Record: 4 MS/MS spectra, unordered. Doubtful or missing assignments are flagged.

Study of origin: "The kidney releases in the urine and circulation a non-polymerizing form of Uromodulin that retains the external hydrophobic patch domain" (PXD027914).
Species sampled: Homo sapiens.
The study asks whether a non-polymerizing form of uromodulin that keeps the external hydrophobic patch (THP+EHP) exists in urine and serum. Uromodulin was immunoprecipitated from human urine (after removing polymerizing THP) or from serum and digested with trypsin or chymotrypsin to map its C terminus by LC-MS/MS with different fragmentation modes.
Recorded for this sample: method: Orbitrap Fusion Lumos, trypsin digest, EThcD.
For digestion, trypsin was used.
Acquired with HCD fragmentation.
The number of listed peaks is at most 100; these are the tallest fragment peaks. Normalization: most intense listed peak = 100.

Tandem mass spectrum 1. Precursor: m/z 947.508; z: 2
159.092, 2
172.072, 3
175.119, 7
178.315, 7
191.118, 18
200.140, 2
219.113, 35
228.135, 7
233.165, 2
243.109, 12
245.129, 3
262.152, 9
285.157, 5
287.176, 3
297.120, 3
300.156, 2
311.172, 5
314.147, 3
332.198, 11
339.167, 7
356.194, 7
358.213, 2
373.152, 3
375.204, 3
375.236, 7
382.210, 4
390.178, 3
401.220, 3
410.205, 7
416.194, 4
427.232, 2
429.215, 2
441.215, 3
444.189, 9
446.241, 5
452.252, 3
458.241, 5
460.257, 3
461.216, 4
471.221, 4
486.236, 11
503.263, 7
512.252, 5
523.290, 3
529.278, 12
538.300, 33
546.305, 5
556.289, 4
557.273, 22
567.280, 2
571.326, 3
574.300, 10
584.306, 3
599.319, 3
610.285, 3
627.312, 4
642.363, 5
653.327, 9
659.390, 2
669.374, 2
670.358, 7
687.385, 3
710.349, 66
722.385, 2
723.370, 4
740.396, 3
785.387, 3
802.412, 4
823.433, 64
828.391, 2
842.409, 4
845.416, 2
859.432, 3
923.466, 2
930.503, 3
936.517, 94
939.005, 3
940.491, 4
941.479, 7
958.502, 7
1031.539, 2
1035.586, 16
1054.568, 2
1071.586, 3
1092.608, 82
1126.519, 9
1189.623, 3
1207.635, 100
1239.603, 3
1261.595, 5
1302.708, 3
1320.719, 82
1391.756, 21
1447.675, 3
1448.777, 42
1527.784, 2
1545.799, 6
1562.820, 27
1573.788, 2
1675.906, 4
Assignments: 175.119: y_1 +R; 262.152: y_2 +S; 375.236: y_3 +L; 538.300: y_4 +Y; 653.327: y_5 +D; 710.349: y_6 +G; 823.433: y_7 +L; 936.517: y_8 +I; 1035.586: y_9 +V; 1092.608: y_10 +G; 1207.635: y_11 +D; 1320.719: y_12 +L; 1391.756: y_13 +A; 1448.777: y_14 +G; 1562.820: y_15 +N; 1675.906: y_16 +L; 219.113: b_2 +AF; 332.198: b_3 +L; 446.241: b_4 +N; 503.263: b_5 +G; 574.300: b_6 +A; 687.385: b_7 +L; 802.412: b_8 +D; 859.432: b_9 +G; 958.502: b_10 +V; 1071.586: b_11 +I; 358.213: y_3-NH3; 1189.623: y_11-H2O; 1302.708: y_12-H2O; 1545.799: y_15-NH3; 429.215: b_4-NH3; 486.236: b_5-NH3; 556.289: b_6-H2O; 557.273: b_6-NH3; 669.374: b_7-H2O; 670.358: b_7-NH3; 785.387: b_8-NH3; 842.409: b_9-NH3; 940.491: b_10-H2O; 941.479: b_10-NH3; 1054.568: b_11-NH3; 191.118: a_2; 546.305: a_6; 659.390: a_7; 930.503: a_10; 939.005: precursor-NH3 2+; 172.072: internal NG; 200.140: internal LN-CO; 228.135: internal LN; 243.109: internal NGA; 285.157: internal LNG; 300.156: internal ALD; 356.194: internal LNGA; 375.204: internal FLN
Top candidate: AFLNGALDGVILGDYLSR
Confidence in the match: 99%
Other candidates: -
Modified residues: none; Intensity explained: 84%; Specificity: one end was not made by the enzyme

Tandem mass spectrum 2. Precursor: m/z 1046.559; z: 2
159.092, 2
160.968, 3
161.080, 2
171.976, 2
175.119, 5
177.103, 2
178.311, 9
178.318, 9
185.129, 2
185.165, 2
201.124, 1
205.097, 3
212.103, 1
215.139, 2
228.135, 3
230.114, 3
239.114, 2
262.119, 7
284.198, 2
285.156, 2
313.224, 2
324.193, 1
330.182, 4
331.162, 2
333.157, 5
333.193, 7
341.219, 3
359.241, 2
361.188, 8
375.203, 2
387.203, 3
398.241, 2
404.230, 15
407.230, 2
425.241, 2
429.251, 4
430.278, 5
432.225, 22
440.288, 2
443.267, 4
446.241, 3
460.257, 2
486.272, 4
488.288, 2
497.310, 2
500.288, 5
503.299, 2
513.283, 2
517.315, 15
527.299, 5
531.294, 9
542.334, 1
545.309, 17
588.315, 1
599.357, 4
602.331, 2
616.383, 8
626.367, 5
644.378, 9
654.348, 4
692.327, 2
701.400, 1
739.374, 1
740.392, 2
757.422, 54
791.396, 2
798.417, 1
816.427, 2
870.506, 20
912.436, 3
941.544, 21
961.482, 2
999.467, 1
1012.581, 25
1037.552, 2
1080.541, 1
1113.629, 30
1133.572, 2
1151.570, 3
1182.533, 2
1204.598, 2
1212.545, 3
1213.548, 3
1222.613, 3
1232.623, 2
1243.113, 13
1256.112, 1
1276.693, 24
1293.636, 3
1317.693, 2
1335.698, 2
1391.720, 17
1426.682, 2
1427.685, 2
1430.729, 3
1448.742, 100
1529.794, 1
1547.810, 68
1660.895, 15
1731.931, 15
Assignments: 175.119: y_1 +R; 359.241: y_3 +AL; 430.278: y_4 +A; 757.422: y_7 +PTE; 870.506: y_8 +L; 941.544: y_9 +A; 1012.581: y_10 +A; 1113.629: y_11 +T; 1276.693: y_12 +Y; 1391.720: y_13 +N(+0.98); 1448.742: y_14 +G; 1547.810: y_15 +V; 1660.895: y_16 +I; 1731.931: y_17 +A; 205.097: b_2 +GF; 262.119: b_3 +G; 361.188: b_4 +V; 432.225: b_5 +A; 545.309: b_6 +I; 644.378: b_7 +V; 701.400: b_8 +G; 816.427: b_9 +N(+0.98); 1080.541: b_11 +YT; 1151.570: b_12 +A; 1222.613: b_13 +A; 1335.698: b_14 +L; 740.392: y_7-NH3; 1430.729: y_14-H2O; 1529.794: y_15-H2O; 527.299: b_6-H2O; 626.367: b_7-H2O; 798.417: b_9-H2O; 961.482: b_10-H2O; 1133.572: b_12-H2O; 1204.598: b_13-H2O; 1317.693: b_14-H2O; 177.103: a_2; 333.193: a_4; 404.230: a_5; 517.315: a_6; 616.383: a_7; 1037.552: precursor-H2O 2+; 185.129: internal AI; 228.135: internal GVA; 284.198: internal VAI; 341.219: internal GVAI; 375.203: internal FGVA
Top candidate: GFGVAIVGN(+0.98)YTAALPTEAALR
Confidence in the match: 99%
Other candidates: -
Modified residues: deamidation on N9; Intensity explained: 78%

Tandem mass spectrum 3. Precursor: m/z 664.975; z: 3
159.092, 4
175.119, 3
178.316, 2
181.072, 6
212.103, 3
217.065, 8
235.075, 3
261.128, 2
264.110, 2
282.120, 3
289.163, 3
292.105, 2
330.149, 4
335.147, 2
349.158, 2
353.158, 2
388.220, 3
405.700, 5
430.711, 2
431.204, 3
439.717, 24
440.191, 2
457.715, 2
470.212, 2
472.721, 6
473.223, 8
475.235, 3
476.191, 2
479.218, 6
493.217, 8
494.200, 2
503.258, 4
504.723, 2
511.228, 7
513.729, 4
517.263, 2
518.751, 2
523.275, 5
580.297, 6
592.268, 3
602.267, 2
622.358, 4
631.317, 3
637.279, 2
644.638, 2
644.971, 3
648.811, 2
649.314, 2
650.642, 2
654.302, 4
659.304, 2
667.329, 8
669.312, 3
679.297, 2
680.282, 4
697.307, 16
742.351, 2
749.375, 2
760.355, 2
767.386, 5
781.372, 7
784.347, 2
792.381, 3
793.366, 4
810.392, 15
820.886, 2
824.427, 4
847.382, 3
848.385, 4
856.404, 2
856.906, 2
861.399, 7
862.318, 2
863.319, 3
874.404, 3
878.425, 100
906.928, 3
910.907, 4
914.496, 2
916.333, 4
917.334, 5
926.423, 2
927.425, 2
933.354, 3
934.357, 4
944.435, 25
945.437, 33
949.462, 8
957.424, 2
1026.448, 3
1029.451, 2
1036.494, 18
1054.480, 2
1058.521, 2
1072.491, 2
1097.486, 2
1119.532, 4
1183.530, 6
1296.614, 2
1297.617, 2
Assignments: 175.119: y_1 +R; 289.163: y_2 +N; 523.275: y_4 +PH; 580.297: y_5 +G; 667.329: y_6 +S; 781.372: y_7 +N; 878.425: y_8 +P; 439.717: y_8 2+; 949.462: y_9 +A; 475.235: y_9 2+; 1036.494: y_10 +S; 518.751: y_10 2+; 1183.530: y_11 +M(+15.99); 592.268: y_11 2+; 1296.614: y_12 +L; 648.811: y_12 2+; 820.886: y_15 2+ +SAW; 856.404: y_16 2+ +A; 906.928: y_17 2+ +T; 181.072: b_1 +(+43.01)-H; 282.120: b_2 +T; 353.158: b_3 +A; 440.191: b_4 +S; 511.228: b_5 +A; 697.307: b_6 +W; 349.158: b_6 2+; 810.392: b_7 +L; 405.700: b_7 2+; 957.424: b_8 +M(+15.99); 479.218: b_8 2+; 784.347: b_15 2+; 649.314: y_6-H2O; 861.399: y_8-NH3; 430.711: y_8-H2O 2+; 431.204: y_8-NH3 2+; 1119.532: y_11-CH4SO; 264.110: b_2-H2O; 335.147: b_3-H2O; 493.217: b_5-H2O; 679.297: b_6-H2O; 792.381: b_7-H2O; 470.212: b_8-H2O 2+; 1026.448: b_9-H2O; 513.729: b_9-H2O 2+; 1097.486: b_10-H2O; 669.312: a_6; 659.304: precursor-NH3 3+; 212.103: internal PN; 217.065: internal M(+15.99)S-H2O; 235.075: internal M(+15.99)S; 261.128: internal LM(+15.99); 159.092: W immonium; 856.906: y_16 2+ isotope; 1297.617: y_12 isotope
Top candidate: (+43.01)-HTASAWLM(+15.99)SAPNSGPHNR
Confidence in the match: 80%
Other candidates: none of these (20%)

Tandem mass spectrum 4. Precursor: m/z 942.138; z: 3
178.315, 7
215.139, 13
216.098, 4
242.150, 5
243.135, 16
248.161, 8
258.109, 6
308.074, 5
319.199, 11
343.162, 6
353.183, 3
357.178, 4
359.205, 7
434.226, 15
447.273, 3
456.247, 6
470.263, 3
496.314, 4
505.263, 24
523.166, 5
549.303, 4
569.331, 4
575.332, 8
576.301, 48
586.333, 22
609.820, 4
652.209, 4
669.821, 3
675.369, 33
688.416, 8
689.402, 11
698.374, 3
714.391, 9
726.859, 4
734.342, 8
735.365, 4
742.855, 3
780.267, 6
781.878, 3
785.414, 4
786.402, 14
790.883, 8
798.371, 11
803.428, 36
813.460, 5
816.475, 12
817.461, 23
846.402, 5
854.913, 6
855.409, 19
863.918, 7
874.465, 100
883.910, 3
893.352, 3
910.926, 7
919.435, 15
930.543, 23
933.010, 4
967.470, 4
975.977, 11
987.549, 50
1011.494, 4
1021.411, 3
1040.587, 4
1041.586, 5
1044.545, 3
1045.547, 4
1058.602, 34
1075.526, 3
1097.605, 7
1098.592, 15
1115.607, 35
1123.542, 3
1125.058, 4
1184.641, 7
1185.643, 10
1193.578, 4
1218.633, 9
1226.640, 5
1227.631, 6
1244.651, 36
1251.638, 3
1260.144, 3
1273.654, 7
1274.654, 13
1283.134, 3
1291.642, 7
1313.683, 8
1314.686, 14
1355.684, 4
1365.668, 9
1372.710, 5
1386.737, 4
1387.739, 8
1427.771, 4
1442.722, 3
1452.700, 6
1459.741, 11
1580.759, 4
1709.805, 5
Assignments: 248.161: y_2 +TK; 319.199: y_3 +A; 434.226: y_4 +N(+0.98); 505.263: y_5 +A; 576.301: y_6 +A; 675.369: y_7 +V; 803.428: y_8 +Q; 874.465: y_9 +A; 987.549: y_10 +L; 1115.607: y_11 +Q; 1244.651: y_12 +E; 1372.710: y_13 +Q; 1459.741: y_14 +S; 883.910: y_16 2+ +C(+57.02)M(+15.99); 1193.578: y_21 2+; 1291.642: y_23 2+ +PV; 243.135: b_2 +LE; 689.402: b_6; 817.461: b_7 +Q; 930.543: b_8 +L; 1058.602: b_9 +Q; 1218.633: b_10 +C(+57.02); 609.820: b_10 2+; 1365.668: b_11 +M(+15.99); 1452.700: b_12 +S; 726.859: b_12 2+; 1580.759: b_13 +Q; 790.883: b_13 2+; 1709.805: b_14 +E; 855.409: b_14 2+; 919.435: b_15 2+ +Q; 975.977: b_16 2+ +L; 1011.494: b_17 2+ +A; 1075.526: b_18 2+ +Q; 1125.058: b_19 2+ +V; 785.414: y_8-H2O; 786.402: y_8-NH3; 1097.605: y_11-H2O; 1098.592: y_11-NH3; 549.303: y_11-H2O 2+; 1226.640: y_12-H2O; 1227.631: y_12-NH3; 1355.684: y_13-NH3; 1442.722: y_14-NH3; 1283.134: y_23-NH3 2+; 1040.587: b_9-H2O; 781.878: b_13-H2O 2+; 846.402: b_14-H2O 2+; 910.926: b_15-NH3 2+; 967.470: b_16-NH3 2+; 215.139: a_2; 216.098: internal SQ; 242.150: internal LQ; 258.109: internal QE; 308.074: internal C(+57.02)M(+15.99); 357.178: internal VAAN(+0.98); 447.273: internal PVHL; 523.166: internal QC(+57.02)M(+15.99)S; 575.332: internal PVHLQ; 688.416: internal PVHLQL; 1041.586: b_9-H2O isotope
Top candidate: LEPVHLQLQC(+57.02)M(+15.99)SQEQLAQVAAN(+0.98)ATK
Confidence in the match: 99%
Other candidates: -
Modified residues: carbamidomethylation on C10, oxidation on M11 and deamidation on N22; Intensity explained: 76%